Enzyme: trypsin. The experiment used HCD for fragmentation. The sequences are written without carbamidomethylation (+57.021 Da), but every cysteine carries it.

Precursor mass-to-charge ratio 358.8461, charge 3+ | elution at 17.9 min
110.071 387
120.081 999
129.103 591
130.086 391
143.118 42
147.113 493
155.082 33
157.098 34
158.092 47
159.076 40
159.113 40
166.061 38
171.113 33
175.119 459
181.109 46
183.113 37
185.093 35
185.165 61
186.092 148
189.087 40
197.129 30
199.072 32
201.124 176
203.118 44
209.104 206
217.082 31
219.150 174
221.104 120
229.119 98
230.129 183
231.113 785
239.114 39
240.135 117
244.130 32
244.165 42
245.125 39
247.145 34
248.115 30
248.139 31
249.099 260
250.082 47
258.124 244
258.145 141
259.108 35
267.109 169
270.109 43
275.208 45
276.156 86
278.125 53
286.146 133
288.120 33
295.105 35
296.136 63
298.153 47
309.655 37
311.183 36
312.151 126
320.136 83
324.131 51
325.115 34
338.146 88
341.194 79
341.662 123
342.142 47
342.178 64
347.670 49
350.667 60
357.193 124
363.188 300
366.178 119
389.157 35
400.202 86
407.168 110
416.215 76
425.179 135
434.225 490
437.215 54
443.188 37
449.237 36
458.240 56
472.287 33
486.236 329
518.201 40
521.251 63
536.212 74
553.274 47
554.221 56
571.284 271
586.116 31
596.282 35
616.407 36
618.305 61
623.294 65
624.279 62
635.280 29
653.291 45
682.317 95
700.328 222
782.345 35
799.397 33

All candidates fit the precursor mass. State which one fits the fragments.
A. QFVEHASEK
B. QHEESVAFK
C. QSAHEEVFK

Candidate A. Matches among the b and y ions: 10 for A, 2 for B and 2 for C.

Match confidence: 99%
Marked peaks: y1 +K 147.11, y2 +E 276.16, y3 +S 363.19, y4 +A 434.23, y5 +H 571.28, y5++ 286.15, y6 +E 700.33, y6++ 350.67, y7 +V 799.40, y7++ 400.20, y1-H2O 129.10, y1-NH3 130.09, y2-H2O 258.15, y4-H2O 416.22, y4-NH3++ 209.10, y5-H2O 553.27, y6-H2O 682.32, y6-H2O++ 341.66, b2-H2O 258.12, b2-NH3 259.11, b3-H2O 357.19, b4-H2O 486.24, b5-H2O 623.29, b5-NH3 624.28, b5-H2O++ 312.15, b6-H2O++ 347.67, b7-NH3 782.35, a2 248.14, AS internal 159.08, SE-CO internal 189.09, SE-H2O internal 199.07, VE-CO internal 201.12, SE internal 217.08, FV-CO internal 219.15, VE internal 229.12, EH-CO internal 239.11, FV internal 247.15, EH-H2O internal 249.10, EH internal 267.11, ASE-H2O internal 270.11, HAS-H2O internal 278.13, ASE internal 288.12, HAS internal 296.14, EHA-H2O internal 320.14, EHA internal 338.15, VEH internal 366.18, EHAS internal 425.18, VEHA internal 437.22, H immonium 110.07, F immonium 120.08